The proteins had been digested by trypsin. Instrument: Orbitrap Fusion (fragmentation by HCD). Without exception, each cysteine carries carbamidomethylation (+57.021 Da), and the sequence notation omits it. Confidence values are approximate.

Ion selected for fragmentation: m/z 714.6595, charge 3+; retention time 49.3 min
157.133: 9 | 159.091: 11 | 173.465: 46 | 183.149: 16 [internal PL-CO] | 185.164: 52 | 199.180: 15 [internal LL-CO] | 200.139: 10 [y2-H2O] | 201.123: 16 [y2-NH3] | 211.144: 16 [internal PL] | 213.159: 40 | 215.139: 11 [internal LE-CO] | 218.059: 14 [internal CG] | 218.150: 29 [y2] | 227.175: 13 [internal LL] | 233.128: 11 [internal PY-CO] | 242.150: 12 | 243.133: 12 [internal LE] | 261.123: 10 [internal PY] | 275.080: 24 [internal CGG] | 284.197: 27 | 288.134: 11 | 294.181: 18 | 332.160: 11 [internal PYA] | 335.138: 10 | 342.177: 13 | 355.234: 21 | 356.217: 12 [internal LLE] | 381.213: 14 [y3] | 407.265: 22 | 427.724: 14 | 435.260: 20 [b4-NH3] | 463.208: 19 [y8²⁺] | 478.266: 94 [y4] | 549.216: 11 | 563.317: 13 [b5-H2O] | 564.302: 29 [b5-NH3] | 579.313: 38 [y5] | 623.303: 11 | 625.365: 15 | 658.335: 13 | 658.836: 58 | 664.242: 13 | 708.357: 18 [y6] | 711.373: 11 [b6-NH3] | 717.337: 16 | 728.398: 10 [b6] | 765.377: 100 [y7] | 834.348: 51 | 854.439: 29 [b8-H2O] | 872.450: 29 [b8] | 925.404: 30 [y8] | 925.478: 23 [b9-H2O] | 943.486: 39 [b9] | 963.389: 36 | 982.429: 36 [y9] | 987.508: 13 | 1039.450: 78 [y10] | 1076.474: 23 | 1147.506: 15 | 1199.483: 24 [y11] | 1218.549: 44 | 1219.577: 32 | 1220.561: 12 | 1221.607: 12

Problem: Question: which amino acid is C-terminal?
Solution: Lysine, i.e. K.

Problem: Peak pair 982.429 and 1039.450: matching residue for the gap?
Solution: That is a gap of 57.021, so it matches glycine (G) (residue mass 57.021).

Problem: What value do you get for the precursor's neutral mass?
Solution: 2140.957 Da [(m/z − 1.00728) × 3].

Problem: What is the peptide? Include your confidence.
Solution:
* QPLLEFSGACGGCGETPYAK (very strong)

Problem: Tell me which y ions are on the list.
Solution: y2, y3, y4, y5, y6, y7, y8, y9, y10 and y11.